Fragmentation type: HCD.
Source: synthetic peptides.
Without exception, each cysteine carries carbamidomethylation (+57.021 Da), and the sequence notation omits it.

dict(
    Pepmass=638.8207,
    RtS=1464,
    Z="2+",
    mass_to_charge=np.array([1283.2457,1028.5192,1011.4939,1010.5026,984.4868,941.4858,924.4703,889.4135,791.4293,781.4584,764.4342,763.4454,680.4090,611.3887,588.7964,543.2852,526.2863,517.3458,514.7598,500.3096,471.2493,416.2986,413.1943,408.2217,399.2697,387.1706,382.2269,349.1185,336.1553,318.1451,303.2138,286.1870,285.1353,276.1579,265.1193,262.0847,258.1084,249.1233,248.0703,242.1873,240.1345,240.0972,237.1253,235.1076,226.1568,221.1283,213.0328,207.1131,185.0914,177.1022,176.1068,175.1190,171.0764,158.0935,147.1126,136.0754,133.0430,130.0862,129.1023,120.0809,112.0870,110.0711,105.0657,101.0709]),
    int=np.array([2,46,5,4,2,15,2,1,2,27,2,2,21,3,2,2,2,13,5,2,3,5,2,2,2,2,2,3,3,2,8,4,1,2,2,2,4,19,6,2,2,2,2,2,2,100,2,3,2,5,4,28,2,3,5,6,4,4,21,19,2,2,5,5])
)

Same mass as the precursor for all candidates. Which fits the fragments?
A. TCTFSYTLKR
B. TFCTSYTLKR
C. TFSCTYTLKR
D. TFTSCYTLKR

Choose C, TFSCTYTLKR.

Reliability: 0.99
Fragment ions:
112.0870 → R-NH3 immonium
120.0809 → F immonium
133.0430 → C(cam) immonium
136.0754 → Y immonium
158.0935 → y1-NH3+
175.1190 → y1+
207.1131 → int FS-CO
221.1283 → a2+
235.1076 → int FS
237.1253 → int TY-CO
242.1873 → int LK
248.0703 → int SC
249.1233 → b2+
262.0847 → int CT
265.1193 → int TY
286.1870 → y2-NH3+
303.2138 → y2+
318.1451 → b3-H2O+
336.1553 → b3+
349.1185 → int SCT
382.2269 → y6-H2O++
399.2697 → y3-NH3+
416.2986 → y3+
471.2493 → y7++
514.7598 → y8++
517.3458 → y4+
680.4090 → y5+
763.4454 → y6-H2O+
764.4342 → y6-NH3+
781.4584 → y6+
941.4858 → y7+
1010.5026 → y8-H2O+
1011.4939 → y8-NH3+
1028.5192 → y8+